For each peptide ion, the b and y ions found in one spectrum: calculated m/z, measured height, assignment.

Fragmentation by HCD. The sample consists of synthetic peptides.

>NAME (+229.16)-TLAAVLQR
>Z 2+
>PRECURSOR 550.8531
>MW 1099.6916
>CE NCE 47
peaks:
x = 175.1190 int = 559 ion = y(1)
x = 303.1775 int = 80 ion = y(2)
x = 331.2179 int = 230 ion = b(1)
x = 444.3019 int = 240 ion = b(2)
x = 515.3391 int = 629 ion = b(3)
x = 586.3671 int = 999 ion = y(5)
x = 657.4042 int = 110 ion = y(6)
x = 685.4446 int = 260 ion = b(5)
x = 770.4883 int = 90 ion = y(7)
x = 798.5287 int = 30 ion = b(6)

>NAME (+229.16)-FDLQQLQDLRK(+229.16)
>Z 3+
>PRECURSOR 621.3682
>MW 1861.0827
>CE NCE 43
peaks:
x = 266.6920 int = 50 ion = y(2)++
x = 323.2341 int = 999 ion = y(3)++
x = 376.2757 int = 490 ion = y(1)
x = 377.2386 int = 150 ion = b(1)
x = 380.7476 int = 20 ion = y(4)++
x = 444.7769 int = 20 ion = y(5)++
x = 492.2656 int = 879 ion = b(2)
x = 501.3189 int = 30 ion = y(6)++
x = 532.3768 int = 20 ion = y(2)
x = 565.3481 int = 20 ion = y(7)++
x = 605.3496 int = 320 ion = b(3)
x = 629.3774 int = 20 ion = y(8)++
x = 645.4609 int = 140 ion = y(3)
x = 685.9195 int = 120 ion = y(9)++
x = 733.4082 int = 290 ion = b(4)
x = 743.9144 int = 50 ion = b(10)++
x = 760.4879 int = 20 ion = y(4)
x = 861.4668 int = 150 ion = b(5)
x = 888.5464 int = 20 ion = y(5)
x = 974.5508 int = 40 ion = b(6)
x = 1001.6305 int = 30 ion = y(6)
x = 1129.6891 int = 30 ion = y(7)
x = 1217.6364 int = 50 ion = b(8)
x = 1257.7477 int = 20 ion = y(8)

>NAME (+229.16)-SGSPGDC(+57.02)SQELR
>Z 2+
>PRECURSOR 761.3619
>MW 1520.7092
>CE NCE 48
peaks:
x = 175.1190 int = 999 ion = y(1)
x = 288.2030 int = 490 ion = y(2)
x = 317.2022 int = 380 ion = b(1)
x = 374.2237 int = 390 ion = b(2)
x = 417.2456 int = 40 ion = y(3)
x = 461.2557 int = 839 ion = b(3)
x = 545.3042 int = 30 ion = y(4)
x = 558.3085 int = 10 ion = b(4)
x = 615.3300 int = 210 ion = b(5)
x = 632.3362 int = 60 ion = y(5)
x = 730.3569 int = 500 ion = b(6)
x = 792.3669 int = 140 ion = y(6)
x = 890.3876 int = 50 ion = b(7)
x = 907.3938 int = 10 ion = y(7)
x = 964.4153 int = 20 ion = y(8)
x = 1061.4680 int = 20 ion = y(9)

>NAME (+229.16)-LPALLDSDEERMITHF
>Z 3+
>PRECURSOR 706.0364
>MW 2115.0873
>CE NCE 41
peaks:
x = 166.0863 int = 60 ion = y(1)
x = 303.1452 int = 380 ion = y(2)
x = 343.2543 int = 999 ion = b(1)
x = 404.1928 int = 70 ion = y(3)
x = 440.3070 int = 70 ion = b(2)
x = 467.2342 int = 20 ion = y(7)++
x = 511.3441 int = 619 ion = b(3)
x = 531.7555 int = 20 ion = y(8)++
x = 624.4282 int = 500 ion = b(4)
x = 632.7850 int = 20 ion = y(10)++
x = 648.3174 int = 10 ion = y(5)
x = 734.8959 int = 210 ion = b(11)++
x = 737.5123 int = 70 ion = b(5)
x = 800.4161 int = 90 ion = b(12)++
x = 804.4185 int = 20 ion = y(6)
x = 852.5392 int = 120 ion = b(6)
x = 856.9581 int = 60 ion = b(13)++
x = 907.4820 int = 50 ion = b(14)++
x = 933.4611 int = 20 ion = y(7)
x = 1054.5981 int = 70 ion = b(8)
x = 1062.5037 int = 40 ion = y(8)
x = 1177.5306 int = 20 ion = y(9)
x = 1183.6407 int = 30 ion = b(9)
x = 1264.5626 int = 50 ion = y(10)
x = 1312.6833 int = 20 ion = b(10)
x = 1379.5896 int = 60 ion = y(11)
x = 1492.6737 int = 20 ion = y(12)

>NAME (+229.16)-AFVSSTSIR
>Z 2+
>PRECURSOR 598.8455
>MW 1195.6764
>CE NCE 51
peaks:
x = 175.1190 int = 999 ion = y(1)
x = 288.2030 int = 70 ion = y(2)
x = 301.2073 int = 779 ion = b(1)
x = 375.2350 int = 70 ion = y(3)
x = 448.2757 int = 859 ion = b(2)
x = 476.2827 int = 40 ion = y(4)
x = 547.3442 int = 410 ion = b(3)
x = 563.3148 int = 30 ion = y(5)
x = 634.3762 int = 250 ion = b(4)
x = 650.3468 int = 80 ion = y(6)
x = 721.4082 int = 100 ion = b(5)
x = 749.4152 int = 30 ion = y(7)
x = 822.4559 int = 20 ion = b(6)

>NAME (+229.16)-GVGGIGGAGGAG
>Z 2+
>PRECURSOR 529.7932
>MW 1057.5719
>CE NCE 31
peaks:
x = 147.0764 int = 280 ion = y(2)
x = 204.0979 int = 122 ion = y(3)
x = 261.1194 int = 146 ion = y(4)
x = 287.1917 int = 24 ion = b(1)
x = 332.1565 int = 37 ion = y(5)
x = 386.2601 int = 73 ion = b(2)
x = 389.1779 int = 12 ion = y(6)
x = 443.2816 int = 37 ion = b(3)
x = 446.1994 int = 49 ion = y(7)
x = 500.3030 int = 256 ion = b(4)
x = 613.3871 int = 475 ion = b(5)
x = 670.4086 int = 280 ion = b(6)
x = 727.4300 int = 999 ion = b(7)
x = 798.4671 int = 390 ion = b(8)
x = 855.4886 int = 280 ion = b(9)
x = 912.5101 int = 402 ion = b(10)

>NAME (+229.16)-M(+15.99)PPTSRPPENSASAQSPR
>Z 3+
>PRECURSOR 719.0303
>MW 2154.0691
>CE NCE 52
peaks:
x = 175.1190 int = 885 ion = y(1)
x = 244.1348 int = 91 ion = y(4)++
x = 272.1717 int = 999 ion = y(2)
x = 359.2037 int = 340 ion = y(3)
x = 377.2056 int = 704 ion = b(1)
x = 487.2623 int = 159 ion = y(4)
x = 558.2994 int = 250 ion = y(5)
x = 572.2731 int = 136 ion = y(11)++
x = 620.7994 int = 386 ion = y(12)++
x = 645.3315 int = 409 ion = y(6)
x = 698.8500 int = 91 ion = y(13)++
x = 716.3686 int = 318 ion = y(7)
x = 742.3660 int = 182 ion = y(14)++
x = 803.4006 int = 363 ion = y(8)
x = 889.9426 int = 114 ion = y(17)++
x = 917.4435 int = 590 ion = y(9)
x = 1046.4861 int = 272 ion = y(10)
x = 1143.5389 int = 500 ion = y(11)
x = 1240.5917 int = 863 ion = y(12)